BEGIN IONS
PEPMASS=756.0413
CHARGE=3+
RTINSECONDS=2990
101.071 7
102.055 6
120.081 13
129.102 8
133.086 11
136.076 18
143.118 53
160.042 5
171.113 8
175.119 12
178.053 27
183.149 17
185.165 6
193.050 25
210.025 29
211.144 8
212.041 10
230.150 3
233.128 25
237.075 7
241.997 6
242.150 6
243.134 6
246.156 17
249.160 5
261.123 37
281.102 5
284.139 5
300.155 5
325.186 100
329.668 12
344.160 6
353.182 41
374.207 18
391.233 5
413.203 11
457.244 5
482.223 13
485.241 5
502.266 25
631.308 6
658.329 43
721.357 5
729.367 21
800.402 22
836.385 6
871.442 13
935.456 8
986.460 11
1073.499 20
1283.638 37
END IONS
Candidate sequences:
  [Gln->pyro-Glu]-QAGIEPYLQPLSDAAAPWEAR (very high)
Precursor mass error: -2.0 ppm; Share of listed intensity explained: 56%; Order not shown by the fragments: Q1-I4, P6-Q9, P10-L11, P17-E19
Peaks accounted for: 101.071 (imm Q), 102.055 (imm E), 136.076 (imm Y), 175.119 (y1), 242.150 (internal-AGI), 246.156 (y2), 300.155 (internal-GIE), 325.186 (a4), 329.668 (y5++), 353.182 (b4), 374.207 (internal-PYL), 413.203 (internal-PLSD), 482.223 (b5), 502.266 (internal-PYLQ), 658.329 (y5), 729.367 (y6), 800.402 (y7), 871.442 (y8), 986.460 (y9), 1073.499 (y10), 1283.638 (y12)

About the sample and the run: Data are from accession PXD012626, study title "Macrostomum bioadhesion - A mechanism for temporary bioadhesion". The sample is from Macrostomum lignano. Conditions of this sample: strain: DV1; material: adhesive footprints. The protease used was trypsin. Fragmentation was carried out by HCD, with Q Exactive as the instrument.